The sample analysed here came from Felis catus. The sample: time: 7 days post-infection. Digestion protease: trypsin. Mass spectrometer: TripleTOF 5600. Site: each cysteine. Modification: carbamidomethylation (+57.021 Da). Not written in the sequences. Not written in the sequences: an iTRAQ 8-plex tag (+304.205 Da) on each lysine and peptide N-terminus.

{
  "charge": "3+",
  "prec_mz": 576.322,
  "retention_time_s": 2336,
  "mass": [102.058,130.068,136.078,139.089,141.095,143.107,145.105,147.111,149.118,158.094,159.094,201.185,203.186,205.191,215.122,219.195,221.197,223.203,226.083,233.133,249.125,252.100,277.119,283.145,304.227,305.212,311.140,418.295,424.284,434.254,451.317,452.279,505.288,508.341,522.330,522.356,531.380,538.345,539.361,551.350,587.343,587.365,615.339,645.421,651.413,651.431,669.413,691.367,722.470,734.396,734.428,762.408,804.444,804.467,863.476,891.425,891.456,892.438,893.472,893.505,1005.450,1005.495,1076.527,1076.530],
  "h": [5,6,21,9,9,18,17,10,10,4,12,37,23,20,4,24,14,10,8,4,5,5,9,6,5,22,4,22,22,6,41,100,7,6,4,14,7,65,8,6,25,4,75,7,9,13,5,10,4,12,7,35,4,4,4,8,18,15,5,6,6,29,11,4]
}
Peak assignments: 451.317 = y1 +K, 538.345 = y2 +S, 651.431 = y3 +L, 722.470 = y4 +A, 452.279 = b1 +F, 615.339 = b2 +Y, 762.408 = b3 +F, 891.456 = b4 +E, 1005.495 = b5 +N, 1076.530 = b6 +A, 424.284 = a1, 587.343 = a2, 277.119 = int FE, 283.145 = int YF-CO, 311.140 = int YF, 136.078 = imm. Y, 305.212 = cleaved tag
What it could be:
  FYFENALSK - very strong, 99%
Modified residues: only the fixed ones | Chemical formula: C68[13C]14H123N17[15N]2O21 | Calculated mass: 1725.9551 Da | Backbone bonds with an ion: 8 of 8 | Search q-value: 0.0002 | Protein match: calcium/calmodulin-dependent protein kinase (CAMK2D, A0ABI7XFW5) | Residues: 443-451 | Stretches of unproven order: none